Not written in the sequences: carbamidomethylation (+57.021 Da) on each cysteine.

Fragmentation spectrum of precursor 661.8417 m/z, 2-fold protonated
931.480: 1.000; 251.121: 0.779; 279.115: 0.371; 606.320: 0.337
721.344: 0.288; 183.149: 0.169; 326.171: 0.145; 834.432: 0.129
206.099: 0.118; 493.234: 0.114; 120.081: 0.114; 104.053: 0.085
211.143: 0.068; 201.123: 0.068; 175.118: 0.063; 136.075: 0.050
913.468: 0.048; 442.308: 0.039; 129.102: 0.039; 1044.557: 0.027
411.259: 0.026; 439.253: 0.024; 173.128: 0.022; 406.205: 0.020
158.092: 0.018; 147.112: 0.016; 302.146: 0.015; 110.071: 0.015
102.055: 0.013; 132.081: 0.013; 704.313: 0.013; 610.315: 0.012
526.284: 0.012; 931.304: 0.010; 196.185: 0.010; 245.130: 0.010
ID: MFIPLDISSSGR
Probability correct: 0.99
Other contenders: n/a
Molecular formula: C58H95N15O18S | Monoisotopic mass: 1321.6700 Da | Mass error: -0.9 ppm | Backbone bonds with an ion: 8 of 11 | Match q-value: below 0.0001 | Neutral mass: 1321.669 Da
Ion assignments:
y1: 175.12
y4: 406.21
y5: 493.23
y6: 606.32
y7: 721.34
y8: 834.43
y9: 931.48
y10: 1044.56
b2: 279.12
y1-NH3: 158.09
y3-NH3: 302.15
y7-NH3: 704.31
y9-H2O: 913.47
a2: 251.12
int IS-CO: 173.13
int IP-CO: 183.15
int IS: 201.12
int IP: 211.14
int PLD: 326.17
int IPLD: 439.25
int PLDIS: 526.28
M immonium: 104.05
F immonium: 120.08

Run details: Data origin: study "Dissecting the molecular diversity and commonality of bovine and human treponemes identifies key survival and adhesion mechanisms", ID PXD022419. Experimental condition: material: cell pellet. Digestion was done with trypsin. The mass spectrometer used for acquisition was Q Exactive.